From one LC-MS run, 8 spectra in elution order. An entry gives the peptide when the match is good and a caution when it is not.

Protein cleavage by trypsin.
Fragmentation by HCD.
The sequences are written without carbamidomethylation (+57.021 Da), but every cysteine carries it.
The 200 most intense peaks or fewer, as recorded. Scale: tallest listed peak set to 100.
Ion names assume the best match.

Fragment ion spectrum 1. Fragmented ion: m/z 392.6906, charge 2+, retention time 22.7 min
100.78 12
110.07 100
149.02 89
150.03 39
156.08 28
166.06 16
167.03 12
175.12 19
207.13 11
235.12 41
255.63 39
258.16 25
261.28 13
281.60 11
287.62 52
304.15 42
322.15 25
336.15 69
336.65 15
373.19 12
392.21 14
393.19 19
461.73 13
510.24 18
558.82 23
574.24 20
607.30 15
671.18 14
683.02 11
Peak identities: no ion series assigned
Assignment: not identified
Neutral mass: 783.367 Da

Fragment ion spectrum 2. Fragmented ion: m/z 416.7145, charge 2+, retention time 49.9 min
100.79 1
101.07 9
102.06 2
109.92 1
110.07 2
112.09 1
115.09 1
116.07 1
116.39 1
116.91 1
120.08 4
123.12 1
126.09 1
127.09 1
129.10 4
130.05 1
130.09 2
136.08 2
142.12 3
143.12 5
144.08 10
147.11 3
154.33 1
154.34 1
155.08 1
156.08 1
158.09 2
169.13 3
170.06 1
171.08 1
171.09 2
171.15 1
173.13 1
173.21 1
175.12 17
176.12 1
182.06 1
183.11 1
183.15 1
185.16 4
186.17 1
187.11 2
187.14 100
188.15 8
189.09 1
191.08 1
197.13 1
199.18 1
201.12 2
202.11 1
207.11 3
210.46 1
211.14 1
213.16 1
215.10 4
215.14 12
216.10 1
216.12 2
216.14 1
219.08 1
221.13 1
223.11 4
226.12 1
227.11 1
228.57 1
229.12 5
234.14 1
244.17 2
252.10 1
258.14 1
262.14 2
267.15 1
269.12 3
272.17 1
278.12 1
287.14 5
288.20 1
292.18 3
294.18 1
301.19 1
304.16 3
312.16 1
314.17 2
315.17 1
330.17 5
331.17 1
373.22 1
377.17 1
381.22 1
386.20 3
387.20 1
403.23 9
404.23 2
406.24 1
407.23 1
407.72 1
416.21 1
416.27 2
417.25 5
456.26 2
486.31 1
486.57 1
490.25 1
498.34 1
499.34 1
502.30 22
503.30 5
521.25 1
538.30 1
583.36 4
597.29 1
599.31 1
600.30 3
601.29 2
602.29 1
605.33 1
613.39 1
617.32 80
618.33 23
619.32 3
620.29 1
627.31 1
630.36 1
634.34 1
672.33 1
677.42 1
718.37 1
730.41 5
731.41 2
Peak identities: no ion series assigned
Assignment: unassigned
Neutral mass: 831.414 Da

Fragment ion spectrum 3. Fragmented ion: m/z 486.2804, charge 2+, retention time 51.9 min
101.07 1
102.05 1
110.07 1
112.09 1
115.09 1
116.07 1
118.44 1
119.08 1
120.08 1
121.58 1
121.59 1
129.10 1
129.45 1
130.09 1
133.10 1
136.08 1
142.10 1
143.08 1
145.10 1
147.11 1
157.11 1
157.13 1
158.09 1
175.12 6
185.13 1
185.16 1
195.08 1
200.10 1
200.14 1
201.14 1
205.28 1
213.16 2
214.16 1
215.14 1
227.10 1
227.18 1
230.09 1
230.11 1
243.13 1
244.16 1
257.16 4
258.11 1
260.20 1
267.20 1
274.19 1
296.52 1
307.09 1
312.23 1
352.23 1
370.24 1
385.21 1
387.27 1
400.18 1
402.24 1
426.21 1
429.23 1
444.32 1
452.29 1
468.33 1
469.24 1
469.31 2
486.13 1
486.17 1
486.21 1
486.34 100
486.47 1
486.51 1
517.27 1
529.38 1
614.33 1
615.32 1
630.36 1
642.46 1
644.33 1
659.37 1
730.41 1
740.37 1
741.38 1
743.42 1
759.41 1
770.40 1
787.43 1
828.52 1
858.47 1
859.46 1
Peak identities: no ion series assigned
Assignment: not identified
Neutral mass: 970.546 Da

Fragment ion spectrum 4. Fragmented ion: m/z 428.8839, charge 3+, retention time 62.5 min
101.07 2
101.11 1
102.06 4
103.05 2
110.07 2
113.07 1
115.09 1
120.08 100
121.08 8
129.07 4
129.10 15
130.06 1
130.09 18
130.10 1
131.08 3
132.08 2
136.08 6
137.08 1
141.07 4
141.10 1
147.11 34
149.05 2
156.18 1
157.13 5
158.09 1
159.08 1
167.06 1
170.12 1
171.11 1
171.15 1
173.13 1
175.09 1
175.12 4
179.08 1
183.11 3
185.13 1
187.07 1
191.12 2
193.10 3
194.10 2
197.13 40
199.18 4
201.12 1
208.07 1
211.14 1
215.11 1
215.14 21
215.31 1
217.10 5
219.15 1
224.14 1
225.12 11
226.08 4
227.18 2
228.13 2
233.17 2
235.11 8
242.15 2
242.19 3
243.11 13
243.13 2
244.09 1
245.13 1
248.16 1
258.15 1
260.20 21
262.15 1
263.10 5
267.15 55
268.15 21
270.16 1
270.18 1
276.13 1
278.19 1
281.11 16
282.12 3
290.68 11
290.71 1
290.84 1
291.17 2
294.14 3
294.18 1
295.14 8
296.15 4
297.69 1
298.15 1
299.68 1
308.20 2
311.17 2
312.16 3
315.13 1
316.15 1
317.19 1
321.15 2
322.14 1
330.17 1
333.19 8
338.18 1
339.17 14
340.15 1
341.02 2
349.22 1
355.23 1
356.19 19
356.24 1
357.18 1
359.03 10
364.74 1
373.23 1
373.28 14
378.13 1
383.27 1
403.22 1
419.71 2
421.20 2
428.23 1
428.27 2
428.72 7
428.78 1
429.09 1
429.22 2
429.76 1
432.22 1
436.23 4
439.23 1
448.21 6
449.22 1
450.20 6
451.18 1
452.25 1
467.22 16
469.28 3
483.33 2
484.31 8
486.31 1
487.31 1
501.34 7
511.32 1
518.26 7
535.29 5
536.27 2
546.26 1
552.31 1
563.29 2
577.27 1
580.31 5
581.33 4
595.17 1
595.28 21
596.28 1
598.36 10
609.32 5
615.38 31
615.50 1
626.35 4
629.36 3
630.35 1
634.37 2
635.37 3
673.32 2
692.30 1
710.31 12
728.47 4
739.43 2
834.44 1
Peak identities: no ion series assigned
Assignment: unassigned
Neutral mass: 1283.630 Da

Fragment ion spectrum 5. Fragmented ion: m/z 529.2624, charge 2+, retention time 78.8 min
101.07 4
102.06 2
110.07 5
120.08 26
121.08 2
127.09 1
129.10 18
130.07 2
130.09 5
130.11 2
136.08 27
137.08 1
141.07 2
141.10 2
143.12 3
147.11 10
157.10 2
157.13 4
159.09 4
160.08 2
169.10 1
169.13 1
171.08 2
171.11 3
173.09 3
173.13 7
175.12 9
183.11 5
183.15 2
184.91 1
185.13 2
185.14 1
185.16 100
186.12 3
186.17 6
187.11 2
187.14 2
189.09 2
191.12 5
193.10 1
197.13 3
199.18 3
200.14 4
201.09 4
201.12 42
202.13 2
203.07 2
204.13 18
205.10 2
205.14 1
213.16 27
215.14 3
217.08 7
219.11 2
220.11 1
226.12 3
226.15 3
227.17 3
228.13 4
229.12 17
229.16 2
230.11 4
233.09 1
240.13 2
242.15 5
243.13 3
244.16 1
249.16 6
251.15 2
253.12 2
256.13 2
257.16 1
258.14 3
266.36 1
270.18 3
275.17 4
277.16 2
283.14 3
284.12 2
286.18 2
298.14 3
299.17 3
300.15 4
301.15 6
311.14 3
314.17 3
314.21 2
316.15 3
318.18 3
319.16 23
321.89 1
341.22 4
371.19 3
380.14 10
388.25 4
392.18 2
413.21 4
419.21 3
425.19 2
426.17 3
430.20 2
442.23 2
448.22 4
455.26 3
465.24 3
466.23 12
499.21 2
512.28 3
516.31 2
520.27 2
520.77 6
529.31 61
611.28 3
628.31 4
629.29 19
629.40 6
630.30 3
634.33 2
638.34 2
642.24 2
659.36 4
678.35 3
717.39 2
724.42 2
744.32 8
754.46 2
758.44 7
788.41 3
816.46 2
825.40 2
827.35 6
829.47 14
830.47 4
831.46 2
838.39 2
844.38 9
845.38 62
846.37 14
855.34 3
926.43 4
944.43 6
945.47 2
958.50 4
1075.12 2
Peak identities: no ion series assigned
Assignment: unassigned
Neutral mass: 1056.510 Da

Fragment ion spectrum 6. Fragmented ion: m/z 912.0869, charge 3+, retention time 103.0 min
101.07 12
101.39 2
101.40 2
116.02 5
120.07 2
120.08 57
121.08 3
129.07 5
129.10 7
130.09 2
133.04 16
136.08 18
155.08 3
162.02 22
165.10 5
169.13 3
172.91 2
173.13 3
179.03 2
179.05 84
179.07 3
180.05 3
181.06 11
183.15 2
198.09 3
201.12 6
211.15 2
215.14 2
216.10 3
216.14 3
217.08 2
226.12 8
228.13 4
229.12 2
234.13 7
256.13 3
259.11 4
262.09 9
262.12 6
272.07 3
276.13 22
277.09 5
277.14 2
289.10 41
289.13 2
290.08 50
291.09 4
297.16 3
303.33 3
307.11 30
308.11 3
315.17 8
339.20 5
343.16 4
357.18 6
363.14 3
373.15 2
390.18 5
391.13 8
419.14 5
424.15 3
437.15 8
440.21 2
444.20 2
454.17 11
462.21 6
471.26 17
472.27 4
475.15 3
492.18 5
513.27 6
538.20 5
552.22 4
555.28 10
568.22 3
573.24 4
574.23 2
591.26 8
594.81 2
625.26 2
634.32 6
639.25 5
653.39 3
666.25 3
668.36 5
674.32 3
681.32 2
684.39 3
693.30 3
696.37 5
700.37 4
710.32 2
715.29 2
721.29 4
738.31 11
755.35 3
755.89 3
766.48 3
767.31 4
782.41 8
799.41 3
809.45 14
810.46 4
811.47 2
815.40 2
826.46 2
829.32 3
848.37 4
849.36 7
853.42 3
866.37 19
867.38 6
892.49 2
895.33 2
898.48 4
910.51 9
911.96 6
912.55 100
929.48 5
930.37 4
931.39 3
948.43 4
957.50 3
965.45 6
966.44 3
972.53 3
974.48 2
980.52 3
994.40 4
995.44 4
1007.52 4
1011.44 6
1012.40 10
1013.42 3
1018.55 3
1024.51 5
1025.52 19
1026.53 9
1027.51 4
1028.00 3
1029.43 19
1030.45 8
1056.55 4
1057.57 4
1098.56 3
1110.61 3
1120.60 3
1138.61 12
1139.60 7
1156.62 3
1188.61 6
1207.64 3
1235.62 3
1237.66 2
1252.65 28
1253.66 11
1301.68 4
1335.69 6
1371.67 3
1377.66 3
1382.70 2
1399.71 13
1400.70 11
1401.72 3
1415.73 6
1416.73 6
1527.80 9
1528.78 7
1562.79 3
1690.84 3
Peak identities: no ion series assigned
Assignment: not identified
Neutral mass: 2733.239 Da

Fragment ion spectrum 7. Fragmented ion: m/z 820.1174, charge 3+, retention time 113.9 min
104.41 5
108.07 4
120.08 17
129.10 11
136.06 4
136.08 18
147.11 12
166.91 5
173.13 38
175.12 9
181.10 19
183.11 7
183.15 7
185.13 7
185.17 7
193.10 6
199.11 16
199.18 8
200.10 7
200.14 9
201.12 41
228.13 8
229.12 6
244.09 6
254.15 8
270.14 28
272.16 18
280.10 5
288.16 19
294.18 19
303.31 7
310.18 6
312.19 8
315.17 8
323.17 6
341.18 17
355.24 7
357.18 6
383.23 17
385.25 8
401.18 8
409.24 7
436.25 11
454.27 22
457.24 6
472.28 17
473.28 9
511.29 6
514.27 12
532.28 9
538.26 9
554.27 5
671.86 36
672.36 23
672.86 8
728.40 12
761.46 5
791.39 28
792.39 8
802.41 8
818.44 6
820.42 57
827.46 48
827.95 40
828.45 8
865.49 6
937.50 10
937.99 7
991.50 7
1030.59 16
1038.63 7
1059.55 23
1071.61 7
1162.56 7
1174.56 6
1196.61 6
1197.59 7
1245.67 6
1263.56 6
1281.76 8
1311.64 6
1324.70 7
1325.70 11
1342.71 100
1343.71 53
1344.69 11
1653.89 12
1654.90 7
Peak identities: no ion series assigned
Assignment: unknown
Neutral mass: 2457.330 Da

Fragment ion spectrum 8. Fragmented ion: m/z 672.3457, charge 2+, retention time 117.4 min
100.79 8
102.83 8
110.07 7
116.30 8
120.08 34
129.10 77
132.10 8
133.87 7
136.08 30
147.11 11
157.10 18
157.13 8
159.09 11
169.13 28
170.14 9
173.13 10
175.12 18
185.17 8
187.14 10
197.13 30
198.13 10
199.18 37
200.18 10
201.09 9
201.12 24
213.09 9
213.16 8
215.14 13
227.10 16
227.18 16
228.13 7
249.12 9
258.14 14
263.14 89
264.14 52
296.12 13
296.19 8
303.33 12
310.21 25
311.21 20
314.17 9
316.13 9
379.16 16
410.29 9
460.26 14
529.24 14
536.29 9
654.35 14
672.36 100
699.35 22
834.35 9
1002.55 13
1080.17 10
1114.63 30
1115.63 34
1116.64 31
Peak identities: no ion series assigned
Assignment: none found
Neutral mass: 1342.677 Da